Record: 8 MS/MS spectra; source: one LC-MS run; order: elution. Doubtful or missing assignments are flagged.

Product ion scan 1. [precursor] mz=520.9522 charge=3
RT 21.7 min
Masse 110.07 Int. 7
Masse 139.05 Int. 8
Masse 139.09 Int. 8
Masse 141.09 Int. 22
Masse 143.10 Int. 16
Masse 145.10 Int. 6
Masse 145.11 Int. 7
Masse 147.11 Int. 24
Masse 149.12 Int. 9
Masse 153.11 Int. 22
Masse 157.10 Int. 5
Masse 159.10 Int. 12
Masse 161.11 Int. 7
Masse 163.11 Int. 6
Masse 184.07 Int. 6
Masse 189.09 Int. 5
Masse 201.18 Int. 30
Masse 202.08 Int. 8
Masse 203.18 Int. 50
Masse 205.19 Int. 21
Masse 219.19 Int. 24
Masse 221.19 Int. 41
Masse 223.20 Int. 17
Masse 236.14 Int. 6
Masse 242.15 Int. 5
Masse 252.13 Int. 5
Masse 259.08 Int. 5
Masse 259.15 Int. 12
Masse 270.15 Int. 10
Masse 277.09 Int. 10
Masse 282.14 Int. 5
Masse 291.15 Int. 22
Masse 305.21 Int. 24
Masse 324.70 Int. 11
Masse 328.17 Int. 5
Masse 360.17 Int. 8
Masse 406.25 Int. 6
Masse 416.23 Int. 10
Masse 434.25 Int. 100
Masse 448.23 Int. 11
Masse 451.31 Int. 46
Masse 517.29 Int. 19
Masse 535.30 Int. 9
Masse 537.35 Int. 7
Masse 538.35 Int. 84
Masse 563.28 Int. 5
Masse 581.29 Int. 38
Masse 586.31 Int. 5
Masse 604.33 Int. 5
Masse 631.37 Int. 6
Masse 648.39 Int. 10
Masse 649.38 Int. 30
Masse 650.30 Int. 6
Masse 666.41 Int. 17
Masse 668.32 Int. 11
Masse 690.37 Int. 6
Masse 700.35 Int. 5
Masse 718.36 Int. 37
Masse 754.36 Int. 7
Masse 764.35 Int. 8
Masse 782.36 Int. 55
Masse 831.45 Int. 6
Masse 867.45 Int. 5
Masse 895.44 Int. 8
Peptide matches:
1) [iTRAQ8plex]-EM[Oxidation]SNLQSK[iTRAQ8plex] - 99%
Elemental formula: C51[13C]14H113N17[15N]2O22S
Measured neutral mass: 1559.835 Da
Labelled peaks: {"int(SN-H2O)": 184.07, "int(SN)": 202.08, "int(LQ)": 242.15, "y3-H2O^2": 324.70, "a1": 406.25, "b1": 434.25, "y1": 451.31, "b2-CH4SO": 517.29, "y2": 538.35, "b2-H2O": 563.28, "b2": 581.29, "y3-H2O": 648.39, "y3-NH3": 649.38, "b3-H2O": 650.30, "y3": 666.41, "b3": 668.32, "b4-CH4SO": 718.36, "a4": 754.36, "b4-H2O": 764.35, "b4": 782.36, "b5-CH4SO": 831.45, "a5": 867.45, "b5": 895.44}

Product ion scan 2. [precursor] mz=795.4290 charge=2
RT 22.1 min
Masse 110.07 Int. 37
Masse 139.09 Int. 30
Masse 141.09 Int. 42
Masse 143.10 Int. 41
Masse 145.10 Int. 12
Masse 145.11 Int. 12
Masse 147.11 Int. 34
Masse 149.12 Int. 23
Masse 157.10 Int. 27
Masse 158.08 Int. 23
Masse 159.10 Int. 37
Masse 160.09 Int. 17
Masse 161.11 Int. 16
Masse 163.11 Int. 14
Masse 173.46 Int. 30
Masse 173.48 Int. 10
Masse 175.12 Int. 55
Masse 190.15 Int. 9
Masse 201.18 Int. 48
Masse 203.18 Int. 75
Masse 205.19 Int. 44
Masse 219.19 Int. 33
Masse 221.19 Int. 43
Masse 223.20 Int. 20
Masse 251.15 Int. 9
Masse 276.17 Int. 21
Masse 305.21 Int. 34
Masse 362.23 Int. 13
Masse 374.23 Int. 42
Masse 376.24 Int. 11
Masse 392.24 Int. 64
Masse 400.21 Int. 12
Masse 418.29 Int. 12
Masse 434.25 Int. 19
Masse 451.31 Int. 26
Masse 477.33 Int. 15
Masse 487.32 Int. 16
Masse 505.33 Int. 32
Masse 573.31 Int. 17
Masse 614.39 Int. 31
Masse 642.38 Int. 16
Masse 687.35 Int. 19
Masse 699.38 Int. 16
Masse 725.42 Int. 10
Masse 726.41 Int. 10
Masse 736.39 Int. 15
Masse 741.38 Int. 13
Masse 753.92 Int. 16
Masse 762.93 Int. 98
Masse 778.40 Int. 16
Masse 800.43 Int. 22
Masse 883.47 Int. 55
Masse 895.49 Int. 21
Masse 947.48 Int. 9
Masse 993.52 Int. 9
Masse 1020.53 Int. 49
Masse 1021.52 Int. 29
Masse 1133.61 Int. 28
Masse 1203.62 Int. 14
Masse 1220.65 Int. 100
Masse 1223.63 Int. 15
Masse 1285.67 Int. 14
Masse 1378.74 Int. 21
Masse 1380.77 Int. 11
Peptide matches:
1) [iTRAQ8plex]-SLHM[Oxidation]LNAQAQR as its M+1 isotope - 99%
Elemental formula: C59[13C]7H113N22[15N]O20S
Measured neutral mass: 1588.843 Da (M+1 peak)
Labelled peaks: {"imm. H": 110.07, "y1": 175.12, "tag ion": 305.21, "b1": 392.24, "a2": 477.33, "b2-H2O": 487.32, "b2": 505.33, "y5": 573.31, "a3": 614.39, "b3": 642.38, "y6": 687.35, "b4-CH4SO": 725.42, "precursor-CH4SO^2": 762.93, "y7": 800.43, "y8-CH4SO": 883.47, "y8": 947.48, "y9-CH4SO": 1020.53, "y10-CH4SO": 1133.61}

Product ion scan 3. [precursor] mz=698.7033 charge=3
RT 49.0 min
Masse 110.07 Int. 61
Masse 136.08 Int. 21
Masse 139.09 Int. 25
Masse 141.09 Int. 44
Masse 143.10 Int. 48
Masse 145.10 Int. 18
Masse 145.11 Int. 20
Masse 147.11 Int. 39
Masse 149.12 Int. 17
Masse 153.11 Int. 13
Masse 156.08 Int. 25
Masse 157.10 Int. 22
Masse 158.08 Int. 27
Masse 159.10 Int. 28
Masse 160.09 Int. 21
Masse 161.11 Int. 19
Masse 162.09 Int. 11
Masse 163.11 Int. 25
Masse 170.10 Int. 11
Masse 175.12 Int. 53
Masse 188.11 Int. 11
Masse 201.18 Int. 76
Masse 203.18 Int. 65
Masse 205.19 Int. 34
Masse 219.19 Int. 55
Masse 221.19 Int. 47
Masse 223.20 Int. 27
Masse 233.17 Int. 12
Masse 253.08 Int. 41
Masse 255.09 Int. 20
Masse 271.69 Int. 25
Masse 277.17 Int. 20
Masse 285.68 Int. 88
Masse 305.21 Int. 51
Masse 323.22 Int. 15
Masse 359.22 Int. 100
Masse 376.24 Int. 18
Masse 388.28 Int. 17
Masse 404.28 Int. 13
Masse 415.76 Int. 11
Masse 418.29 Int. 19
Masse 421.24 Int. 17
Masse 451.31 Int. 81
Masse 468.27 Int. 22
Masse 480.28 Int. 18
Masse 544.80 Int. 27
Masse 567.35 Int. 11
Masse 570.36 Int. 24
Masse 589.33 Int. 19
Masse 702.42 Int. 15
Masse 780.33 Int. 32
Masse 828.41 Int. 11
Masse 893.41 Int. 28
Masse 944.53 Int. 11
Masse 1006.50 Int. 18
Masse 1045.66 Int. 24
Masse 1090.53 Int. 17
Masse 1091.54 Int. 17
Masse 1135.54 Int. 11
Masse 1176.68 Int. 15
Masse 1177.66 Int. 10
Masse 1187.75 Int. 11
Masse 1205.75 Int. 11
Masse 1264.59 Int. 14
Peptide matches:
1) [iTRAQ8plex]-KHFLEELLTTQC[Carbamidomethyl]DR - 85%
Elemental formula: C84[13C]7H148N25[15N]O28S
Measured neutral mass: 2093.088 Da
Labelled peaks: {"imm. H": 110.07, "y1": 175.12, "b2-NH3^2": 277.17, "b2^2": 285.68, "b3^2": 359.22, "b4^2": 415.76, "b5^2": 480.28, "b6^2": 544.80, "b2": 570.36, "y6": 780.33, "y7": 893.41, "y8": 1006.50, "y9": 1135.54, "y10": 1264.59}

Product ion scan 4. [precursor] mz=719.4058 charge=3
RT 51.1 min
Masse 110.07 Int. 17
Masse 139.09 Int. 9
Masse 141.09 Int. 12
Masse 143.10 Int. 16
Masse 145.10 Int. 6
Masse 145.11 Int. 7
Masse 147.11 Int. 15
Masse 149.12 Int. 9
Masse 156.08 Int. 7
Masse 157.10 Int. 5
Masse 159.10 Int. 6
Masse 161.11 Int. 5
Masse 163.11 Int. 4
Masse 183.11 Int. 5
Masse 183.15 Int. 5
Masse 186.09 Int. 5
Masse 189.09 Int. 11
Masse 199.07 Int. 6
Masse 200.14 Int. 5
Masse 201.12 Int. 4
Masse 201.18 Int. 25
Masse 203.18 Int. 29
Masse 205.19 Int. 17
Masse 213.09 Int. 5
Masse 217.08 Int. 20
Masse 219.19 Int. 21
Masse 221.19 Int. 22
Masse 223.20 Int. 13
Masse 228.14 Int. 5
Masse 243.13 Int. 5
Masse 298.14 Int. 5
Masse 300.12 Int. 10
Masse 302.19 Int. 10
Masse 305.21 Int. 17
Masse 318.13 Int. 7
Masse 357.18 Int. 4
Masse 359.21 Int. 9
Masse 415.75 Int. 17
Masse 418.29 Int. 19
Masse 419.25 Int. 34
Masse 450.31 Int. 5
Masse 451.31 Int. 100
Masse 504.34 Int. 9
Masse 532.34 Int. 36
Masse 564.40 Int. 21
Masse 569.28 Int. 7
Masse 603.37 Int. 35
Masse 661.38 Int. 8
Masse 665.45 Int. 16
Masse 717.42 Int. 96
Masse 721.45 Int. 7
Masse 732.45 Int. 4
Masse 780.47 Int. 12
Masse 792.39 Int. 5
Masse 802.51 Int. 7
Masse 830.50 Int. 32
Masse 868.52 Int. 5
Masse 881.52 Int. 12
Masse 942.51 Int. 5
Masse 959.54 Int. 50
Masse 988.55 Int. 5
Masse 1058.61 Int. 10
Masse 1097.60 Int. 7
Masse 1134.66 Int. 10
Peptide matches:
1) [iTRAQ8plex]-NLANIEVSETDTIK[iTRAQ8plex] as its M+1 isotope - 99%
Elemental formula: C79[13C]14H159N23[15N]2O32
Measured neutral mass: 2155.196 Da (M+1 peak)
Labelled peaks: {"int(AN)": 186.09, "int(SE-CO)": 189.09, "int(SE-H2O)": 199.07, "int(NI-CO)": 200.14, "int(SE)": 217.08, "int(NI)": 228.14, "int(IE)": 243.13, "int(SET-H2O)": 300.12, "int(SET)": 318.13, "int(NIE)": 357.18, "b1": 419.25, "y1": 451.31, "a2": 504.34, "b2": 532.34, "y2": 564.40, "b3": 603.37, "y3": 665.45, "b4": 717.42, "y4": 780.47, "a5": 802.51, "b5": 830.50, "y5": 881.52, "b6-NH3": 942.51, "b6": 959.54, "b7": 1058.61, "y7": 1097.60}

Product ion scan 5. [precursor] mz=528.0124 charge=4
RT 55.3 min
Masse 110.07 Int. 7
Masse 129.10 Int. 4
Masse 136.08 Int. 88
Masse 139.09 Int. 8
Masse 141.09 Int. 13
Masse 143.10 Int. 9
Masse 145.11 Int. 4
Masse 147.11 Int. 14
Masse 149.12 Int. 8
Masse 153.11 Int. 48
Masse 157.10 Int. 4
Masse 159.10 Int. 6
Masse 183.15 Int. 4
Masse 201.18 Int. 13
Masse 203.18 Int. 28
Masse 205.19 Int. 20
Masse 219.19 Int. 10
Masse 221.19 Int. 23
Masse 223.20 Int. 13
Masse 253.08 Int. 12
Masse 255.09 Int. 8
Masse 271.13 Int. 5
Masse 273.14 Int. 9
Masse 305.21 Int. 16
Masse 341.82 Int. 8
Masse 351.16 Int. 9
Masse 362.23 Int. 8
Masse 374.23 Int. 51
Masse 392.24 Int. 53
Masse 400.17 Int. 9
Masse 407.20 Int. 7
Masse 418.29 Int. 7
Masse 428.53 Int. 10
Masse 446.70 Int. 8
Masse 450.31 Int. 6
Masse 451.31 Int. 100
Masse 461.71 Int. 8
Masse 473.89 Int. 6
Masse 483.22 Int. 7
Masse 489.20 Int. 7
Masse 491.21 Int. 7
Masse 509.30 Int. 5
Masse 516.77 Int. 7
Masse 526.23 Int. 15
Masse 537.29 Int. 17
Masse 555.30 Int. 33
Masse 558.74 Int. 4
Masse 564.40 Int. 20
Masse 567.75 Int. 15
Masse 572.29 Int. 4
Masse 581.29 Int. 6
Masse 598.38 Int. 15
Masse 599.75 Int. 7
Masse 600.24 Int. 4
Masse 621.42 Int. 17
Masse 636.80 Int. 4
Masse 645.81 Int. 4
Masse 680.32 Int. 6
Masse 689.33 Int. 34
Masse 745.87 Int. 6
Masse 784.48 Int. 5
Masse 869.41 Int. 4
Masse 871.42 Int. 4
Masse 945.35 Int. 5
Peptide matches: no peptide assigned
Measured neutral mass: 2108.020 Da

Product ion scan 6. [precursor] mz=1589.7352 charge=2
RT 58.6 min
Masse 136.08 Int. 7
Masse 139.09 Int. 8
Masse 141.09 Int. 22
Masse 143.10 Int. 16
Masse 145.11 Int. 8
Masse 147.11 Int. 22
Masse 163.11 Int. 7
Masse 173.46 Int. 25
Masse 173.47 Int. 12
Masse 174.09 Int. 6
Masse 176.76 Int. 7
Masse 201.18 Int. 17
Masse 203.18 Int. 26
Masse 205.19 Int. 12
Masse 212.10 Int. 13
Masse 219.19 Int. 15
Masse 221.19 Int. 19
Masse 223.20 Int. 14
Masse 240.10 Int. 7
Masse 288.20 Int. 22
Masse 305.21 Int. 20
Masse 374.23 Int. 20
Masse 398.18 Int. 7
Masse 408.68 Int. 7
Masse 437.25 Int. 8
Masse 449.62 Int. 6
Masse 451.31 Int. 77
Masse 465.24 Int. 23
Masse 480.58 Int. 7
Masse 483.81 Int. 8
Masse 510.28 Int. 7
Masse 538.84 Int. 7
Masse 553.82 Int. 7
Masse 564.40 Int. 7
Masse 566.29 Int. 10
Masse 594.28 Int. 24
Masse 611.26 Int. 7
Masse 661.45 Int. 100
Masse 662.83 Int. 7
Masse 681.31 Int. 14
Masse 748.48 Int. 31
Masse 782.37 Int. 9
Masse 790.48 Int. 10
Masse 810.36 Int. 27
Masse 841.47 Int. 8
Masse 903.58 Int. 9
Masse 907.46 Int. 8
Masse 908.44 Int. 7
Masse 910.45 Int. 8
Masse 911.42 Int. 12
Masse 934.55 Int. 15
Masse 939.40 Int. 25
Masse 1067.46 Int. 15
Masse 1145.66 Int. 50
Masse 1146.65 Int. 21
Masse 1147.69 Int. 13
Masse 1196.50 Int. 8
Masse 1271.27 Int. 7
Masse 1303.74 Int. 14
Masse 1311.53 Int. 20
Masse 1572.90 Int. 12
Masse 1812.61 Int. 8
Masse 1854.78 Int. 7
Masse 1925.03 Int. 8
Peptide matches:
1) [iTRAQ8plex]-C[Carbamidomethyl]ESEEQEDGGGC[Carbamidomethyl]YNIPNWSPLK[iTRAQ8plex] as its M+1 isotope - 95%
Elemental formula: C121[13C]14H205N35[15N]2O47S2
Measured neutral mass: 3177.456 Da (M+1 peak)
Labelled peaks: {"imm. Y": 136.08, "int(PN)": 212.10, "int(PNW)": 398.18, "a1": 437.25, "y1": 451.31, "b1": 465.24, "y2": 564.40, "a2": 566.29, "b2": 594.28, "y3": 661.45, "b3": 681.31, "y4": 748.48, "b4": 810.36, "y5": 934.55, "b5": 939.40, "b6": 1067.46, "y7": 1145.66, "b7": 1196.50, "b8": 1311.53}

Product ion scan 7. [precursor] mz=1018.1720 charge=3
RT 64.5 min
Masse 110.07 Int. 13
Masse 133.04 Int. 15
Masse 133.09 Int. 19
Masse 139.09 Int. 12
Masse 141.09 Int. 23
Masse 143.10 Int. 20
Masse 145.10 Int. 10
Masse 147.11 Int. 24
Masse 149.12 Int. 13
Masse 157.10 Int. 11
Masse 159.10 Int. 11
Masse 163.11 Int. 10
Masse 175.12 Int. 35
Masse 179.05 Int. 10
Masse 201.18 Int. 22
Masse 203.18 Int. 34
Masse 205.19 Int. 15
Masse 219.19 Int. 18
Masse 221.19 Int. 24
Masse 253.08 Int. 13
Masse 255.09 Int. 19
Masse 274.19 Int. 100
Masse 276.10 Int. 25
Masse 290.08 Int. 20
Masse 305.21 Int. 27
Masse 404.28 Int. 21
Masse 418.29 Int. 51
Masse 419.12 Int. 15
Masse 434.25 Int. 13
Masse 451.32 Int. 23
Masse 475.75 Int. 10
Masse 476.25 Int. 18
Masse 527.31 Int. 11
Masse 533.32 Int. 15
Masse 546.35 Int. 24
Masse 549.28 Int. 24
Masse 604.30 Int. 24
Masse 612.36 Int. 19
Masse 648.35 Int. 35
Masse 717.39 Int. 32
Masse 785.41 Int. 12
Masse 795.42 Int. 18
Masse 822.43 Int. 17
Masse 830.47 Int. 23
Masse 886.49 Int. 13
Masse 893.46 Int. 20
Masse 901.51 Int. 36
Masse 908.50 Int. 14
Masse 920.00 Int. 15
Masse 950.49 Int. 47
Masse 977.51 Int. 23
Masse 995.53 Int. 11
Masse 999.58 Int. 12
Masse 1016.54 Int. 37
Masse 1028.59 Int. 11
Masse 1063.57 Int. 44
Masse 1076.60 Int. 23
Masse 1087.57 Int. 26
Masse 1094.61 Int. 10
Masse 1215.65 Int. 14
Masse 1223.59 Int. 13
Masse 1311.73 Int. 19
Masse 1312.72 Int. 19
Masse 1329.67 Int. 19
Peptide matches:
1) [iTRAQ8plex]-LQM[Oxidation]EAGLC[Carbamidomethyl]EEQLNQADALLQSDVR as its M+1 isotope - 98%
Elemental formula: C119[13C]7H211N36[15N]O46S2
Measured neutral mass: 3051.494 Da (M+1 peak)
Labelled peaks: {"imm. C(cam)": 133.04, "y1": 175.12, "y2": 274.19, "int(QM[Oxidation])": 276.10, "int(C[Carbamidomethyl]E)": 290.08, "b1": 418.29, "int(C[Carbamidomethyl]EE)": 419.12, "y4": 476.25, "b2": 546.35, "y5": 604.30, "y6": 717.39, "b4": 822.43, "y7": 830.47, "b6-CH4SO": 886.49, "b5": 893.46, "y8": 901.51, "b6": 950.49, "b7-CH4SO": 999.58, "y9": 1016.54, "b7": 1063.57, "y10": 1087.57, "y11": 1215.65, "b8": 1223.59, "y12": 1329.67}

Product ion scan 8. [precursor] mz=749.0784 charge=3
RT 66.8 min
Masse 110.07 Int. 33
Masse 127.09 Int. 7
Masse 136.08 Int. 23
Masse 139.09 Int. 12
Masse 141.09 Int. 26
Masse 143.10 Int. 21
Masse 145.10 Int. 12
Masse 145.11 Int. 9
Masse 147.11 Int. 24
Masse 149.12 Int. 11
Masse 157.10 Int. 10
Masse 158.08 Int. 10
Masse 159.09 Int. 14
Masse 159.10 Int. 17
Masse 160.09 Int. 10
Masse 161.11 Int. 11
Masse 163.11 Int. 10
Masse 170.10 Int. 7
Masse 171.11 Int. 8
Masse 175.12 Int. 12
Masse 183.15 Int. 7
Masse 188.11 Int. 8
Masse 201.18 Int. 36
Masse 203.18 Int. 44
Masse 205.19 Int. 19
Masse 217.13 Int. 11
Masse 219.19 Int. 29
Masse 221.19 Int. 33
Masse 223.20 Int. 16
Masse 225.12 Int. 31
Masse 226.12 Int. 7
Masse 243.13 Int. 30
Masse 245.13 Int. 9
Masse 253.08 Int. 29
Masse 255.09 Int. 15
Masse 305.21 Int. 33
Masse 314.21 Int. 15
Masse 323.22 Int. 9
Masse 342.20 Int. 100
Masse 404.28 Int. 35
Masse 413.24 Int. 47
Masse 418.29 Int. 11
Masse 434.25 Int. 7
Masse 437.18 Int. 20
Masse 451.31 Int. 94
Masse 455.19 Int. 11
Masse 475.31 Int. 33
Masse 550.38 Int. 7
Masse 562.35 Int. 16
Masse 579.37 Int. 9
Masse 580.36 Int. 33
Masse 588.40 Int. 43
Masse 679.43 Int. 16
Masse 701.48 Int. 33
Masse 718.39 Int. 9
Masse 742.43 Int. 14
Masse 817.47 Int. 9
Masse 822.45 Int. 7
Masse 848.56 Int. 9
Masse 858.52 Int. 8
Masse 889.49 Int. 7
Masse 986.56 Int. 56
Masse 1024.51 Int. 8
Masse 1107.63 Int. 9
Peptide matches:
1) [iTRAQ8plex]-VALLFSDGLDDDVEK[iTRAQ8plex] as its M+1 isotope - 99%
Elemental formula: C86[13C]14H162N22[15N]2O33
Measured neutral mass: 2244.213 Da (M+1 peak)
Labelled peaks: {"b1": 404.28, "y1": 451.31, "b2": 475.31, "y2-H2O": 562.35, "y2": 580.36, "b3": 588.40, "y3": 679.43, "b4": 701.48, "b5": 848.56, "y6": 1024.51, "b8": 1107.63}

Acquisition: The sample analysed here came from Sus scrofa domesticus. Muscle lysed in SDS/urea buffer with PMSF, reduced with TCEP, alkylated with iodoacetamide, trypsin digested, iTRAQ 8-plex labelled, pooled and fractionated; nano-LC-MS/MS on an Orbitrap instrument. Sample conditions: run type: fraction series; strain: Duroc x Landrace x Large White crossbred; material: longissimus dorsi skeletal muscle; multiplexed diets: control (1.31% lysine), lysine deficiency (0.83% lysine), lysine rescue, pooled reference; fraction: 10. Digestion enzyme: trypsin. How were the spectra acquired? On Orbitrap Fusion, using HCD.